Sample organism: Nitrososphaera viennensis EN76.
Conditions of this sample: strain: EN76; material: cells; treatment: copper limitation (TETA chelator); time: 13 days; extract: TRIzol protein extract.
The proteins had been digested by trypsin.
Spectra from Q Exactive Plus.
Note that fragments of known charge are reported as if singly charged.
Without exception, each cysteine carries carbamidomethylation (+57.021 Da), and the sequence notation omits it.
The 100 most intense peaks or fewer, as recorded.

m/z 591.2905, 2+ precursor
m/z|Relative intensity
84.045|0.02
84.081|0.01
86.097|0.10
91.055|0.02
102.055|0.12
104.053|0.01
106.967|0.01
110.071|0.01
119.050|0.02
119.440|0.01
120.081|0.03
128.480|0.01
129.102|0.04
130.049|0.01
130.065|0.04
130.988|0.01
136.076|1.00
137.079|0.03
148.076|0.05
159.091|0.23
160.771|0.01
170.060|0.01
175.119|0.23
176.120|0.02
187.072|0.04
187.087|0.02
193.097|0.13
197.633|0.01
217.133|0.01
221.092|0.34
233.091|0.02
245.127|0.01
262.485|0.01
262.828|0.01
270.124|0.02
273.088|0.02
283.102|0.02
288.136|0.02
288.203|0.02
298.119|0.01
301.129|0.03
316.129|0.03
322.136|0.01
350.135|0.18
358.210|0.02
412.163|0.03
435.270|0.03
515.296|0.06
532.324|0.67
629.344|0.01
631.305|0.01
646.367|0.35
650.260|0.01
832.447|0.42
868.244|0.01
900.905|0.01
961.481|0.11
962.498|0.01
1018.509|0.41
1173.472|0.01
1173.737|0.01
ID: YGEWNPFIR, 99%
PTMs: none | Formula: C57H76N14O14 | Share of listed intensity explained: 91% | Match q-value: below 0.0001 | Residues the ladder does not order: none
Labelled peaks: [(84.045, "imm E-H2O"), (86.097, "imm L/I"), (102.055, "imm E"), (120.081, "imm F"), (136.076, "imm Y"), (137.079, "imm Y+i"), (159.091, "imm W"), (175.119, "y1"), (176.120, "y1+i"), (187.072, "int GE"), (193.097, "a2"), (217.133, "int PF-CO"), (221.092, "b2"), (245.127, "int PF"), (288.136, "int EW-CO"), (288.203, "y2"), (298.119, "int EW-H2O"), (301.129, "int WN"), (316.129, "int EW"), (322.136, "a3"), (350.135, "b3"), (358.210, "int PFI"), (435.270, "y3"), (515.296, "y4-NH3"), (532.324, "y4"), (629.344, "y5-NH3"), (646.367, "y5"), (650.260, "b5"), (832.447, "y6"), (961.481, "y7"), (1018.509, "y8")]